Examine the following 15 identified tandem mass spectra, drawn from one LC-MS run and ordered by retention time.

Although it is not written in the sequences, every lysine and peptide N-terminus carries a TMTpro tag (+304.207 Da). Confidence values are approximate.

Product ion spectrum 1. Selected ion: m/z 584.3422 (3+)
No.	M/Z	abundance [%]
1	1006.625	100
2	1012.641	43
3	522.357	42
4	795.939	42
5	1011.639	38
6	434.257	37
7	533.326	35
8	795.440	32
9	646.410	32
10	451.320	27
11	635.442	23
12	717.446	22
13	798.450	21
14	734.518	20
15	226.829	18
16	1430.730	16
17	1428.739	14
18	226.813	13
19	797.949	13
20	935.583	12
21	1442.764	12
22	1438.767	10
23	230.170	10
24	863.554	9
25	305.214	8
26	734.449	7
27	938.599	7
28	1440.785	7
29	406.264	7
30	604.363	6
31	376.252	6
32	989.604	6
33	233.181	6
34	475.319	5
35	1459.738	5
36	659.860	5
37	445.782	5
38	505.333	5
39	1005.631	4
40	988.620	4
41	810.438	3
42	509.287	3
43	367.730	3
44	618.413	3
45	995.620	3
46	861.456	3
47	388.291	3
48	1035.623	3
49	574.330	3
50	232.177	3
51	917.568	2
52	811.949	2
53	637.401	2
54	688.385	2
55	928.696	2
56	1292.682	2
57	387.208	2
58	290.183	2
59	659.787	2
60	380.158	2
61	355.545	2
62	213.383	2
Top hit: AVEQERPWK [90%]
Modifications: only the fixed ones
Calculated mass: 1750.0023 Da
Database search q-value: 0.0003
Taxon: Bdellovibrio bacteriovorus
Ion assignments: 305.214 -> cleaved tag; 367.730 -> y3^2; 376.252 -> b1; 445.782 -> y4^2; 451.320 -> y1; 475.319 -> b2; 509.287 -> b6^2; 574.330 -> y6^2; 604.363 -> b3; 637.401 -> y2; 688.385 -> y8^2; 734.449 -> y3; 861.456 -> b5

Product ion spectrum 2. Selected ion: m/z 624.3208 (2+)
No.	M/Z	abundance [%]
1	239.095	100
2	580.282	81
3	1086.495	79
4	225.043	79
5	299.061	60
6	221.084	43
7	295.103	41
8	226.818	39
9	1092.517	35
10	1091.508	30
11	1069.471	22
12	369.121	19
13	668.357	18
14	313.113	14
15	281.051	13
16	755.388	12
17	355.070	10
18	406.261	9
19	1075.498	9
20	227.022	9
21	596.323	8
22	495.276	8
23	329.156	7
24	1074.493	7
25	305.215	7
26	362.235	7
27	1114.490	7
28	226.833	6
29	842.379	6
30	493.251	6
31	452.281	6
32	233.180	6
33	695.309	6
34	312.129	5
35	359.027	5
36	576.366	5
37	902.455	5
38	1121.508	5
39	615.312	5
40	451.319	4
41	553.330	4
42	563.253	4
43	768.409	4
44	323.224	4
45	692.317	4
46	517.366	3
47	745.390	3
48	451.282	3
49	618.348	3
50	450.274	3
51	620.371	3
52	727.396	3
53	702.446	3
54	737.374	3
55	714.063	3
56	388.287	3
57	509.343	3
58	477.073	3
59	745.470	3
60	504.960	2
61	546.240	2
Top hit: TFDSFNGR [99%]
Modifications: only the fixed ones
Calculated mass: 1246.6267 Da
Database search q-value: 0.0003
Taxon: Bdellovibrio bacteriovorus
Ion assignments: 305.215 -> cleaved tag; 329.156 -> y3-17; 406.261 -> b1; 493.251 -> y4; 553.330 -> b2; 563.253 -> y5-17; 580.282 -> y5; 615.312 -> precursor-18^2; 668.357 -> b3; 695.309 -> y6; 727.396 -> a4; 737.374 -> b4-18; 755.388 -> b4; 842.379 -> y7; 902.455 -> b5

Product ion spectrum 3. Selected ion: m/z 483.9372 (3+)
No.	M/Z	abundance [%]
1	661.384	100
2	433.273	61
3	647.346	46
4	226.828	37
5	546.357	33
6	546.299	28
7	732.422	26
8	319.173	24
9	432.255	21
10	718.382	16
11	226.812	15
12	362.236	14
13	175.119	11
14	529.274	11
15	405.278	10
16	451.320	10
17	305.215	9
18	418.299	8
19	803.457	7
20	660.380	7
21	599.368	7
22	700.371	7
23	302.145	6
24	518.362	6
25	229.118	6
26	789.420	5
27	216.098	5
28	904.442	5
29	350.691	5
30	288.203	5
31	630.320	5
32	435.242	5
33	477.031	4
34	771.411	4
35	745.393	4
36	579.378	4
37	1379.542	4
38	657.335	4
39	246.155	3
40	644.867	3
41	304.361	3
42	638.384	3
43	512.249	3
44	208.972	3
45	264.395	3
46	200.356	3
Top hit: GALDAATNLGSR [99%]
Modifications: only the fixed ones
Calculated mass: 1448.7908 Da
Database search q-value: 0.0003
Taxon: Bdellovibrio bacteriovorus
Ion assignments: 175.119 -> y1; 216.098 -> internal-TN; 229.118 -> internal-LD; 302.145 -> y3-17; 305.215 -> cleaved tag; 319.173 -> y3; 350.691 -> y7-18^2; 362.236 -> b1; 405.278 -> a2; 432.255 -> y4; 433.273 -> b2; 518.362 -> a3; 529.274 -> y5-17; 546.299 -> y5; 546.357 -> b3; 630.320 -> y6-17; 647.346 -> y6; 661.384 -> b4; 700.371 -> y7-18; 718.382 -> y7; 732.422 -> b5; 771.411 -> y8-18; 789.420 -> y8; 803.457 -> b6; 904.442 -> y9

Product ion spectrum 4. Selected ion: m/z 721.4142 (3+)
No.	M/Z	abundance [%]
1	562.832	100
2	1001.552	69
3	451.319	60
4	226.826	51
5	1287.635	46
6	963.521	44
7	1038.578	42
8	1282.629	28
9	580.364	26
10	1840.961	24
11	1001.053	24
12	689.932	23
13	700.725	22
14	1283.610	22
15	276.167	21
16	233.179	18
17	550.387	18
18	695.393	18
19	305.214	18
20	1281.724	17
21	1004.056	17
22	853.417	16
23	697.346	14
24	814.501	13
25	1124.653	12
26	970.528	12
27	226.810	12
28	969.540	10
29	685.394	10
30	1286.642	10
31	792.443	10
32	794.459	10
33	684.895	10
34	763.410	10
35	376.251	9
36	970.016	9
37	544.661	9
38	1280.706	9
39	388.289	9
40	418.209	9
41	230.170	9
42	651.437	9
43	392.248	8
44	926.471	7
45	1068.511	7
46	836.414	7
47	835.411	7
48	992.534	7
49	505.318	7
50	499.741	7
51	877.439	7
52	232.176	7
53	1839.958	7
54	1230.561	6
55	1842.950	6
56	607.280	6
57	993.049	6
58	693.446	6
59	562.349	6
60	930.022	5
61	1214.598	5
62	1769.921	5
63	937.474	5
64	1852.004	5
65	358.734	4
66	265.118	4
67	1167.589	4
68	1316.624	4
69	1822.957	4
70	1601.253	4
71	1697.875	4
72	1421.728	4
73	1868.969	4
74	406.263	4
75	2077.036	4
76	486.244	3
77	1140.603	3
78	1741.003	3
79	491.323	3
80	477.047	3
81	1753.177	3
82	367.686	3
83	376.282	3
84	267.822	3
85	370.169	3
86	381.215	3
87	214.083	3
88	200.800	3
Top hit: SGKQDPFVDEK [99%]
Modifications: only the fixed ones
Calculated mass: 2161.2201 Da
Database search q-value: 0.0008
Taxon: Bdellovibrio bacteriovorus
Ion assignments: 305.214 -> cleaved tag; 392.248 -> b1; 451.319 -> y1; 505.318 -> b4^2; 562.349 -> y2-18; 562.832 -> b5^2; 580.364 -> y2; 684.895 -> b7^2; 685.394 -> b7^2 iso1; 695.393 -> y3; 794.459 -> y4; 1038.578 -> y6; 1124.653 -> b5
Probably mixed in: AMGAQYLETR, charge 2, m/z 722.38; its peaks: 276.167 -> y2; 763.410 -> b5; 926.471 -> b6; 937.474 -> y8; 1068.511 -> y9

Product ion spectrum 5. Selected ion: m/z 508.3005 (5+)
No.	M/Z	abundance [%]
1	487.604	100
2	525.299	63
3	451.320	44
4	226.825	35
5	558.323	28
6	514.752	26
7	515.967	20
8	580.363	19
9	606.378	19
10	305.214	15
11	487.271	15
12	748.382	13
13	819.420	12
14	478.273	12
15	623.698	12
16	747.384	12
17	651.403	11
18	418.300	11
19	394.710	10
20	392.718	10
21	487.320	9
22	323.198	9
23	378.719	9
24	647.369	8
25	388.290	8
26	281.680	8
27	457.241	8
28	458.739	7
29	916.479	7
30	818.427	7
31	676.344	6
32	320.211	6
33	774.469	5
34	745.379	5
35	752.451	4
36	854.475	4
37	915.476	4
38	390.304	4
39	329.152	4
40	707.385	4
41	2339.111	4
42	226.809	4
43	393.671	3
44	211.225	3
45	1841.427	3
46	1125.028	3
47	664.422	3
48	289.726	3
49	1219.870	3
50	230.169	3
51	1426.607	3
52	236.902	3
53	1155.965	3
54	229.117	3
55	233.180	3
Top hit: IDGGHEDKIVITAEK [99%]
Modifications: only the fixed ones
Calculated mass: 2536.4682 Da
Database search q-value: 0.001
Taxon: Bdellovibrio bacteriovorus
Ion assignments: 281.680 -> y2-18^2; 305.214 -> cleaved tag; 390.304 -> a1; 392.718 -> b5^2; 418.300 -> b1; 451.320 -> y1; 457.241 -> b6^2; 487.604 -> b8^3; 514.752 -> b7^2; 525.299 -> b9^3; 558.323 -> b10^3; 580.363 -> y2; 647.369 -> b4; 651.403 -> y3; 752.451 -> y4
Probably mixed in: LSTPAAQEMIR, charge 3, m/z 507.62; its peaks: 606.378 -> b3; 676.344 -> y5; 747.384 -> y6; 774.469 -> b5; 915.476 -> y8

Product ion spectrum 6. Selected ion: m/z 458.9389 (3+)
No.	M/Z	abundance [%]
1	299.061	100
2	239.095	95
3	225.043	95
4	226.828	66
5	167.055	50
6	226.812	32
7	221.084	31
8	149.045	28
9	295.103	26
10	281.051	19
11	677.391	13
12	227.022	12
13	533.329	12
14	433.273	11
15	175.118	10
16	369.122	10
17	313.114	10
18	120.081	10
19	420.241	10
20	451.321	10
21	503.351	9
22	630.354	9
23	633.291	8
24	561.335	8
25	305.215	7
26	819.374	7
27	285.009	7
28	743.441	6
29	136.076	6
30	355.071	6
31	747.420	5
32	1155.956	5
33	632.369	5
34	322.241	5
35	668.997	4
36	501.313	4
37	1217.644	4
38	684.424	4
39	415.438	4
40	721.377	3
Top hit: QQALENLVR [90%]
Modifications: only the fixed ones
Calculated mass: 1373.7952 Da
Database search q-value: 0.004
Taxon: Bdellovibrio bacteriovorus
Ion assignments: 175.118 -> y1; 305.215 -> cleaved tag; 433.273 -> b1; 501.313 -> y4; 533.329 -> a2; 561.335 -> b2; 630.354 -> y5; 632.369 -> b3; 743.441 -> y6

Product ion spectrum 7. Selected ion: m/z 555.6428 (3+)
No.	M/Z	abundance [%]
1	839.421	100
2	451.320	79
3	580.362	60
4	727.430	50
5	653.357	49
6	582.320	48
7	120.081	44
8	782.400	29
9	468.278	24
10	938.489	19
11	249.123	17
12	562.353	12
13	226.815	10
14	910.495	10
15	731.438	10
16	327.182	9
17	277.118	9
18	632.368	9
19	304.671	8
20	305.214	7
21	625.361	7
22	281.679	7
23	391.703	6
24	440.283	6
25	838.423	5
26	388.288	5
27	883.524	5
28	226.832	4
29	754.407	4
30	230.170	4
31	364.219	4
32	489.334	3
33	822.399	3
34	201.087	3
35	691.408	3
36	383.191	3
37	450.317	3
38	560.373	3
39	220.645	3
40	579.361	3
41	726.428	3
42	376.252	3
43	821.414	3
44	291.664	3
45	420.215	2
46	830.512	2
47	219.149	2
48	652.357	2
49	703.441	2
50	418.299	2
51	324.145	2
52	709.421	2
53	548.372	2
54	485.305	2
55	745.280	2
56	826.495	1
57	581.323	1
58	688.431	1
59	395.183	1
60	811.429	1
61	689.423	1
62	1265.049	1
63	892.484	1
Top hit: YNAEGVFEK [99%]
Modifications: only the fixed ones
Calculated mass: 1663.9067 Da
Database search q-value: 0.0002
Taxon: Bdellovibrio bacteriovorus
Ion assignments: 120.081 -> Imm-F; 201.087 -> internal-AE; 249.123 -> internal-FE-28; 277.118 -> internal-FE; 281.679 -> y2-18^2; 305.214 -> cleaved tag; 364.219 -> y3^2; 440.283 -> a1; 451.320 -> y1; 468.278 -> b1; 562.353 -> y2-18; 580.362 -> y2; 582.320 -> b2; 625.361 -> a3; 653.357 -> b3; 709.421 -> y3-18; 727.430 -> y3; 754.407 -> a4; 782.400 -> b4; 811.429 -> a5; 821.414 -> b5-18; 822.399 -> b5-17; 826.495 -> y4; 839.421 -> b5; 883.524 -> y5; 910.495 -> a6; 938.489 -> b6

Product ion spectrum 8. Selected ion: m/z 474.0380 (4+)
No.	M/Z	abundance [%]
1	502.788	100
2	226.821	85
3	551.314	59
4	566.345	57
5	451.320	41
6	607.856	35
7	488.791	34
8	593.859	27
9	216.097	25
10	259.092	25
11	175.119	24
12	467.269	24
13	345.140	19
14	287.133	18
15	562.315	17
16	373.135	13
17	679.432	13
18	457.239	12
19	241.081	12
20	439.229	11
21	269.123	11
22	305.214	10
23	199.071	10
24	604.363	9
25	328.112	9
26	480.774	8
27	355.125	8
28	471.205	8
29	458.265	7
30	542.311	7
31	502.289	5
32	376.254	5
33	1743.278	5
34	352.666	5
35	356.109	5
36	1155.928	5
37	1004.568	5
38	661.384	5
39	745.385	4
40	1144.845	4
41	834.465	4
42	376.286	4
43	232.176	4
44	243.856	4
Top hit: ERELTAPILDK [99%]
Modifications: only the fixed ones
Calculated mass: 1892.1228 Da
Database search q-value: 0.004
Taxon: Bdellovibrio bacteriovorus
Ion assignments: 305.214 -> cleaved tag; 451.320 -> y1; 458.265 -> b5-18^2; 467.269 -> b5^2; 502.788 -> b6^2; 542.311 -> b7-18^2; 551.314 -> b7^2; 566.345 -> y2; 607.856 -> b8^2; 679.432 -> y3; 1004.568 -> b6

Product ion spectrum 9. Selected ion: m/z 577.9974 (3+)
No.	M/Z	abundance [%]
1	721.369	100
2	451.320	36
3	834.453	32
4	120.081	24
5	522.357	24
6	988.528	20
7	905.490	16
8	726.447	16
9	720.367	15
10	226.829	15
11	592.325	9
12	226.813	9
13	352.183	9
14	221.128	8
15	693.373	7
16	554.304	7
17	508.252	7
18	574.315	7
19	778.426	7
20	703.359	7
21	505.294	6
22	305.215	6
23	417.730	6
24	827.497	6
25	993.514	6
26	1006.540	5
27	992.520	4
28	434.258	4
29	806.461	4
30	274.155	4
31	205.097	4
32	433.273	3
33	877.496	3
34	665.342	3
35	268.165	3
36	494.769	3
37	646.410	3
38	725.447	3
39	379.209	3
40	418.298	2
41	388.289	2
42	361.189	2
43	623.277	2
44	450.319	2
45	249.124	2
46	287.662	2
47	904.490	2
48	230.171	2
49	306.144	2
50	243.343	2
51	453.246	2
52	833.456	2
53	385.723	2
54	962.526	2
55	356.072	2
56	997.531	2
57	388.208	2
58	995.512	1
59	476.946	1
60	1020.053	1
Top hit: EASELATFGAK [99%]
Modifications: only the fixed ones
Calculated mass: 1730.9700 Da
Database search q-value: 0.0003
Taxon: Bdellovibrio bacteriovorus
Ion assignments: 120.081 -> Imm-F; 205.097 -> internal-FG; 221.128 -> internal-TF-28; 249.124 -> internal-TF; 305.215 -> cleaved tag; 306.144 -> internal-TFG; 434.258 -> b1; 451.320 -> y1; 505.294 -> b2; 522.357 -> y2; 574.315 -> b3-18; 592.325 -> b3; 693.373 -> a4; 703.359 -> b4-18; 721.369 -> b4; 726.447 -> y4; 806.461 -> a5; 827.497 -> y5; 834.453 -> b5; 877.496 -> a6; 905.490 -> b6; 988.528 -> b7-18; 1006.540 -> b7

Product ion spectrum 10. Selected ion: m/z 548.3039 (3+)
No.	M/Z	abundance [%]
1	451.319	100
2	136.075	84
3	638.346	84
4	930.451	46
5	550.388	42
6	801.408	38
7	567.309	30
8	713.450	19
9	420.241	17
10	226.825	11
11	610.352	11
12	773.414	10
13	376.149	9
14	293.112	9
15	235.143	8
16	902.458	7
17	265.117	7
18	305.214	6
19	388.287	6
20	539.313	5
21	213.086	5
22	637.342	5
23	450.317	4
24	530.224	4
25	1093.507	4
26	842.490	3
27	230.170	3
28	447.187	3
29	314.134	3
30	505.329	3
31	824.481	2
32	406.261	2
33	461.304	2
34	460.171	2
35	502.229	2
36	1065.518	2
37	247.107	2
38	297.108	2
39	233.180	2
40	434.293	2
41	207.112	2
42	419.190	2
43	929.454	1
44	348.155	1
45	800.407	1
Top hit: DFAYEYVK [99%]
Modifications: only the fixed ones
Calculated mass: 1641.8900 Da
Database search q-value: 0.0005
Taxon: Bdellovibrio bacteriovorus
Ion assignments: 136.075 -> Imm-Y; 265.117 -> internal-YE-28; 293.112 -> internal-YE; 305.214 -> cleaved tag; 420.241 -> b1; 434.293 -> y1-17; 451.319 -> y1; 539.313 -> a2; 550.388 -> y2; 567.309 -> b2; 610.352 -> a3; 638.346 -> b3; 713.450 -> y3; 773.414 -> a4; 801.408 -> b4; 824.481 -> y4-18; 842.490 -> y4; 902.458 -> a5; 930.451 -> b5; 1065.518 -> a6; 1093.507 -> b6

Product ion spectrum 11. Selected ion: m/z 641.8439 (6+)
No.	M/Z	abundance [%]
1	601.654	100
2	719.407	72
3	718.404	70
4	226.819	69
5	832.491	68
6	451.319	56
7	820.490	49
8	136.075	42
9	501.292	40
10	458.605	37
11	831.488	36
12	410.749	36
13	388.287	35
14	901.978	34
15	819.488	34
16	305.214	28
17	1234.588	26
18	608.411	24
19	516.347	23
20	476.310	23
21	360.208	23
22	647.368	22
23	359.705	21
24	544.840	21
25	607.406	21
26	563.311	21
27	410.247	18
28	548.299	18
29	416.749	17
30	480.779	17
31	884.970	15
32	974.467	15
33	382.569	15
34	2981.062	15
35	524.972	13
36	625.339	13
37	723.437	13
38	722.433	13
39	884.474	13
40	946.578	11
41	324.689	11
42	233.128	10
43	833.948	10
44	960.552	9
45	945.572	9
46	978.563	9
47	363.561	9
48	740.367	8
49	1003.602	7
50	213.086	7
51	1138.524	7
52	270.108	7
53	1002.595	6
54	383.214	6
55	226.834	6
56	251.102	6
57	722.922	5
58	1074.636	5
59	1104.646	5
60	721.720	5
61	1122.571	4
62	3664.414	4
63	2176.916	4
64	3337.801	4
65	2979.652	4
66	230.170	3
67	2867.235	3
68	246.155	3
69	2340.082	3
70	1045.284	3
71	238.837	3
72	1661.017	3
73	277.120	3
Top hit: DKVHGLDAGADDYLTKPYSFDELHAR [99%]
Modifications: only the fixed ones
Calculated mass: 3845.0206 Da
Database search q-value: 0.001
Taxon: Bdellovibrio bacteriovorus
Ion assignments: 136.075 -> Imm-Y; 246.155 -> y2; 305.214 -> cleaved tag; 363.561 -> b4^3; 382.569 -> b5^3; 383.214 -> y3; 458.605 -> b7^3; 476.310 -> b3^2; 501.292 -> b9^3; 524.972 -> b10^3; 544.840 -> b4^2; 563.311 -> b11^3; 601.654 -> b12^3; 625.339 -> y5; 722.922 -> b8^2; 740.367 -> y6; 833.948 -> y11^2; 884.474 -> y12^2; 884.970 -> y12^2 iso1; 901.978 -> b12^2; 974.467 -> y8; 1234.588 -> y10
Probably mixed in: GADVALIGTPDGVK, charge 3, m/z 641.05; its peaks: 451.319 -> y1; 548.299 -> b3; 607.406 -> y3; 647.368 -> b4; 718.404 -> b5; 722.433 -> y4; 819.488 -> y5; 831.488 -> b6

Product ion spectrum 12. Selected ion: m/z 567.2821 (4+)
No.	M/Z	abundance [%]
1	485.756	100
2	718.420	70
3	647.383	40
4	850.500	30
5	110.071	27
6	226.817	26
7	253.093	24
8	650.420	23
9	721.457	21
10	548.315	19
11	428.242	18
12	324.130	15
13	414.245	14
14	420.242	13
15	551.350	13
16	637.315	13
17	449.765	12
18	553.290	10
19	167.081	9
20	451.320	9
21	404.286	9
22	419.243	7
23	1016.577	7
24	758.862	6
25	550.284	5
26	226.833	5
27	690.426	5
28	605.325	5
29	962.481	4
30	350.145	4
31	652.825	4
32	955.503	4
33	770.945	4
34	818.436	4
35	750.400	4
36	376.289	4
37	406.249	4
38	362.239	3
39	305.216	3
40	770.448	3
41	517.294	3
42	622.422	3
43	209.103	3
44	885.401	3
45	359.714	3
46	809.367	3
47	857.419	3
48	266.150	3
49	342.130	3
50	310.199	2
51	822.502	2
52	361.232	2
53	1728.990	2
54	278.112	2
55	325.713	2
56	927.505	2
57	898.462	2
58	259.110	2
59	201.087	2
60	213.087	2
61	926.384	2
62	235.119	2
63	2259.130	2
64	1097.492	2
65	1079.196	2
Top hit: DPLGMHPHDPDISMLMR [90%]
Modifications: only the fixed ones
Calculated mass: 2265.1029 Da
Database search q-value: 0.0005
Taxon: Bdellovibrio bacteriovorus
Ion assignments: 110.071 -> Imm-H; 305.216 -> cleaved tag; 419.243 -> y3; 420.242 -> b1; 517.294 -> b2; 550.284 -> y4; 637.315 -> y5; 652.825 -> b9^2; 750.400 -> y6; 758.862 -> b11^2; 818.436 -> b5; 927.505 -> a6; 955.503 -> b6; 962.481 -> y8

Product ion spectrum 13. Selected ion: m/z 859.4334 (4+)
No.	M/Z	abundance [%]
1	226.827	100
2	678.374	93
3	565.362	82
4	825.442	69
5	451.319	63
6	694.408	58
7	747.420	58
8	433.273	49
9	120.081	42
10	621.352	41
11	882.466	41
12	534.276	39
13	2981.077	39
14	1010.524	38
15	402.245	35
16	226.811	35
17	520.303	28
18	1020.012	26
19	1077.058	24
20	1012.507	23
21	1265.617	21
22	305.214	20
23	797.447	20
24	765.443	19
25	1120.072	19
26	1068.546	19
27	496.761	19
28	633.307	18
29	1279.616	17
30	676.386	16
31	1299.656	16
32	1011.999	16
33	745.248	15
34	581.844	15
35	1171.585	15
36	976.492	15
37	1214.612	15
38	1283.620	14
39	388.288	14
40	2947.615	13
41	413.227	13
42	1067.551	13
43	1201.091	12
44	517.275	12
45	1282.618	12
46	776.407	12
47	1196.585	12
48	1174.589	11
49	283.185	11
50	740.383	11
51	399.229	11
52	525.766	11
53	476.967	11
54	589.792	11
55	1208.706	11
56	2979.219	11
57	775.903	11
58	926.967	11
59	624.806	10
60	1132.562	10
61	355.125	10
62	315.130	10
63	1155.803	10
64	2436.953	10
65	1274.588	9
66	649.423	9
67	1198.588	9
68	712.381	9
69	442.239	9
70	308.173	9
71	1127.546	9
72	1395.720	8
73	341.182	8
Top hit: QSTGFGQGESISTMGLHLQYENAENK [99%]
Modifications: only the fixed ones
Calculated mass: 3433.7069 Da
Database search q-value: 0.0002
Taxon: Bdellovibrio bacteriovorus
Ion assignments: 120.081 -> Imm-F; 283.185 -> y2^2; 305.214 -> cleaved tag; 308.173 -> internal-GLH; 315.130 -> internal-QGE; 433.273 -> b1; 451.319 -> y1; 517.275 -> y10^3; 520.303 -> b2; 565.362 -> y2; 621.352 -> b3; 678.374 -> b4; 694.408 -> y3; 765.443 -> y4; 797.447 -> a5; 825.442 -> b5; 882.466 -> b6; 976.492 -> y14^2; 1010.524 -> b7; 1011.999 -> b17^2; 1012.507 -> b17^2 iso1; 1020.012 -> y15^2; 1067.551 -> b8; 1068.546 -> b18^2; 1120.072 -> y17^2; 1132.562 -> b19^2; 1171.585 -> y7; 1196.585 -> b9; 1265.617 -> b10-18; 1282.618 -> y8-17; 1283.620 -> b10; 1299.656 -> y8; 1395.720 -> y9-17

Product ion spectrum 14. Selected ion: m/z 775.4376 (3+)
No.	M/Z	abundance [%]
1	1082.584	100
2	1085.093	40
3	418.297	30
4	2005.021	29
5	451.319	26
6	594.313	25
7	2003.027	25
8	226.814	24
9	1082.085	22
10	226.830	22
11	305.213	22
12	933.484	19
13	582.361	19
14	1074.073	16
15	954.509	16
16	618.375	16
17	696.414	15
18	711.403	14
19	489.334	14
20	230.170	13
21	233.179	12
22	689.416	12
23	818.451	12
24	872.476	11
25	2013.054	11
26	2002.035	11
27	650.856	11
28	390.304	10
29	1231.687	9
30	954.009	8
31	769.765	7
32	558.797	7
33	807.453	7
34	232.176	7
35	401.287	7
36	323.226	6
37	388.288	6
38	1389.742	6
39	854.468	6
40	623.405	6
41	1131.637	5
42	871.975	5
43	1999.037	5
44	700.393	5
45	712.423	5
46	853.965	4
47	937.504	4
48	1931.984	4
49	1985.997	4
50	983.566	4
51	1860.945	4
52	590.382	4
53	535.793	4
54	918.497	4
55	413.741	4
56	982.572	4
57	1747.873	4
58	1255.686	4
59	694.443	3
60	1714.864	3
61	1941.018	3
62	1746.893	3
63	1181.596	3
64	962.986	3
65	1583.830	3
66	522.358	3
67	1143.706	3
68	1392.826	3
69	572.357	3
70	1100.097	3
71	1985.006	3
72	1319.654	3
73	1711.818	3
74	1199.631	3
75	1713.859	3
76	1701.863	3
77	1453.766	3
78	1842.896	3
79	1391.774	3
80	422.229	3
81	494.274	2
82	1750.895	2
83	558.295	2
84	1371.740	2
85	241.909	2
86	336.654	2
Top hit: LAEAEDTFKEMK [99%]
Modifications: only the fixed ones
Calculated mass: 2323.2915 Da
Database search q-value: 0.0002
Taxon: Bdellovibrio bacteriovorus
Ion assignments: 305.213 -> cleaved tag; 390.304 -> a1; 418.297 -> b1; 451.319 -> y1; 489.334 -> b2; 572.357 -> y4^2; 582.361 -> y2; 590.382 -> a3; 618.375 -> b3; 689.416 -> b4; 696.414 -> y6^2; 711.403 -> y3; 769.765 -> precursor-17^3; 807.453 -> b9^2; 818.451 -> b5; 853.965 -> y9^2; 854.468 -> y9^2 iso1; 871.975 -> b10^2; 918.497 -> y10^2; 933.484 -> b6; 937.504 -> b11^2; 954.009 -> y11^2; 954.509 -> y11^2 iso1; 1143.706 -> y4; 1181.596 -> b8

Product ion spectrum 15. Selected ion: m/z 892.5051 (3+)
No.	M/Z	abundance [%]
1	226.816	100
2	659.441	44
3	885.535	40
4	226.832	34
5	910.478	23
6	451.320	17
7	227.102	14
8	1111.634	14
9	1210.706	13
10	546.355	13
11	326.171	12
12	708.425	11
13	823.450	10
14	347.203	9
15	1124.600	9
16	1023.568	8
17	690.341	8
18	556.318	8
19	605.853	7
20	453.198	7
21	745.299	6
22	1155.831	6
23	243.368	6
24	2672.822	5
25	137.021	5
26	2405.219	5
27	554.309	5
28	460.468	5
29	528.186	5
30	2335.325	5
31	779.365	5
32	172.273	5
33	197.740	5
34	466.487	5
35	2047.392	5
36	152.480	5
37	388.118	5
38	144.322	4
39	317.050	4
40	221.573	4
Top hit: LQLPEPEVIEVTLSDEQK [99%]
Modifications: only the fixed ones
Calculated mass: 2674.4926 Da
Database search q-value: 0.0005
Taxon: Bdellovibrio bacteriovorus
Ion assignments: 227.102 -> internal-PE; 326.171 -> internal-PEV; 451.320 -> y1; 453.198 -> internal-PEPE; 546.355 -> b2; 659.441 -> b3; 708.425 -> y3; 823.450 -> y4; 885.535 -> b5; 910.478 -> y5; 1023.568 -> y6; 1111.634 -> b7; 1124.600 -> y7; 1210.706 -> b8

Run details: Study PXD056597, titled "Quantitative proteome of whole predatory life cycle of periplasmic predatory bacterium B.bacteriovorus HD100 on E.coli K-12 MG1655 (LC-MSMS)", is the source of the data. The sample material stems from Bdellovibrio bacteriovorus HD100. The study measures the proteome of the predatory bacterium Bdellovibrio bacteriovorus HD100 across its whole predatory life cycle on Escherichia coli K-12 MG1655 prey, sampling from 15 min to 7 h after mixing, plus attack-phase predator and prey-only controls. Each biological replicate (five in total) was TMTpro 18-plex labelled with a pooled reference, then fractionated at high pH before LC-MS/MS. Sample details: strain: HD100 and K-12 MG1655; material: cell pellet; genotype: wild type; medium: Ca/HEPES buffer. The peptides result from digestion with trypsin. Note that the instrument was Orbitrap Fusion Lumos.